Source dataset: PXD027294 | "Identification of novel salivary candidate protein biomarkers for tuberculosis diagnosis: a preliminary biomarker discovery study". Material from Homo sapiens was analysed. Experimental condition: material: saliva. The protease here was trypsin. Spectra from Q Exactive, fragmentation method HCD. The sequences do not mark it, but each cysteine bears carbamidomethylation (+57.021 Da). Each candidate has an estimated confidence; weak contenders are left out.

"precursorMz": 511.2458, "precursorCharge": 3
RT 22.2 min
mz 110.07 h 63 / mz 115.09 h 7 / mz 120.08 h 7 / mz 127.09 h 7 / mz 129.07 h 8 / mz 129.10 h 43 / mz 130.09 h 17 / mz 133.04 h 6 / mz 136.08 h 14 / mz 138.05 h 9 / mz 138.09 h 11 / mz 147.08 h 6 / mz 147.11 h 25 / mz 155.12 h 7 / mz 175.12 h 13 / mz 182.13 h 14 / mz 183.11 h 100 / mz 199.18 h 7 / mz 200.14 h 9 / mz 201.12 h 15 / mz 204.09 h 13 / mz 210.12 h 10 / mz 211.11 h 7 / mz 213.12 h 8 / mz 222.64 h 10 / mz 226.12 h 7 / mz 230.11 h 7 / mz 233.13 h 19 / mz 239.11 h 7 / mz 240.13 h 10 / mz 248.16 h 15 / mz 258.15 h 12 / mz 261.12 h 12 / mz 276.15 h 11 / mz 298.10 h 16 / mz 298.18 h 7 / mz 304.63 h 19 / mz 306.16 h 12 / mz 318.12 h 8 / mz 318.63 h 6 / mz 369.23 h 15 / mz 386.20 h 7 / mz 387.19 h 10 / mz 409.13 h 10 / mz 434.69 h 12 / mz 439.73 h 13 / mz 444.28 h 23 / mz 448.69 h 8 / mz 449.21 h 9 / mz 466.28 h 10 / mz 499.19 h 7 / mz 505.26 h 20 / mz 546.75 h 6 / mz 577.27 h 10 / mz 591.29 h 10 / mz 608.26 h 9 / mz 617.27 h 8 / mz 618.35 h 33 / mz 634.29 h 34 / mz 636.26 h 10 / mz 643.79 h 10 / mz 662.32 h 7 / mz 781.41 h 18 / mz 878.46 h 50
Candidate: QVECHPYLTQEK
Conf.: 0.99
Molecular formula: C66H102N18O22S
Precursor error: +1.2 ppm
Bonds covered: 6 of 11
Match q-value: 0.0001
Neutral mass: 1530.716 Da
Termini: one end was not made by the enzyme
Residues the ladder does not order: Q1-H5, T9-Q10
Assigned peaks: 110.07 is immonium H, 878.46 is y7, 129.10 is y1-H2O, 618.35 is y5, 147.11 is y1, 505.26 is y4, 781.41 is y6, 130.09 is y1-NH3, 136.08 is immonium Y, 439.73 is y7^2, 258.15 is y2-H2O, 276.15 is y2, 387.19 is y3-NH3, 210.12 is b2-H2O, 643.79 is y10-H2O^2, 636.26 is b5-H2O, 200.14 is a2, 448.69 is b7-H2O^2, 386.20 is y3-H2O, 211.11 is b2-NH3, 499.19 is b4-H2O, 133.04 is immonium C(cam), 318.63 is b5-H2O^2